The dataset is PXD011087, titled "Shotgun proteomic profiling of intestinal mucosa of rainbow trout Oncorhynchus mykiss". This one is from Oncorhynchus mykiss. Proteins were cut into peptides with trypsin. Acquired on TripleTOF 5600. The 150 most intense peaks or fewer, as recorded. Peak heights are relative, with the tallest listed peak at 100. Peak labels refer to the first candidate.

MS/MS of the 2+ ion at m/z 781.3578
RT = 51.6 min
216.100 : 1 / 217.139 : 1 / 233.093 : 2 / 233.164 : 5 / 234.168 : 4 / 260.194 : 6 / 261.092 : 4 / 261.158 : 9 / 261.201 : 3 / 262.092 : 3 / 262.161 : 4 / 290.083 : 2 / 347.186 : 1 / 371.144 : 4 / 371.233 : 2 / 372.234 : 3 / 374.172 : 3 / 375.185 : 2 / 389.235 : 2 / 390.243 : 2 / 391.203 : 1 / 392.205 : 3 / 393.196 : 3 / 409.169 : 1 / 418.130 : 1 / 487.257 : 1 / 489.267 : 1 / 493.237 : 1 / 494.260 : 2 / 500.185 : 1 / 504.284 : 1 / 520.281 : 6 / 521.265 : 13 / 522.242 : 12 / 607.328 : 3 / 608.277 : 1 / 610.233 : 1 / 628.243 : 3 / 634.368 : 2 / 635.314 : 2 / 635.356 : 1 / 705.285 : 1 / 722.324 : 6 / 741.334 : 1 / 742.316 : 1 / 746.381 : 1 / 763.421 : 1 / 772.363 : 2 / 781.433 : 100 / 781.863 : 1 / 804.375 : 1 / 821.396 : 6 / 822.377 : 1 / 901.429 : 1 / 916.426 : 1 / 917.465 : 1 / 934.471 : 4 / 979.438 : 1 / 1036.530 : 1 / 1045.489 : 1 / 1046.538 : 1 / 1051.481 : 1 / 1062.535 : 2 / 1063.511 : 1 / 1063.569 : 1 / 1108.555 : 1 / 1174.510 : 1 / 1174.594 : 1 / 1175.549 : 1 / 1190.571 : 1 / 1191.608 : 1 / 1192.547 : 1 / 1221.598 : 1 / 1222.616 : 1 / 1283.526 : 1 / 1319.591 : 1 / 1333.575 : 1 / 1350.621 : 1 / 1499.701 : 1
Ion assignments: 722.324: y6 | 821.396: y7 | 934.471: y8 | 371.144: b3 | 393.196: y3 | 628.243: b5 | 375.185: y3-H2O | 772.363: p-H2O++ | 1062.535: y9 | 822.377: b7-H2O | 741.334: b6 | 500.185: b4 | 608.277: y5 | 705.285: y6-NH3 | 610.233: b5-H2O | 804.375: y7-NH3 | 917.465: y8-NH3 | 1045.489: y9-NH3 | 1283.526: b11-NH3 | 1333.575: y11-H2O
What it could be:
1) [Gln->pyro-Glu]-QVC[Carbamidomethyl]EQLVNSQMSR, probability 0.99
Chemical formula: C62H104N20O23S2; Calculated monoisotopic mass: 1560.7025 Da; Bond coverage: 7 of 12; Precursor neutral mass: 1560.701 Da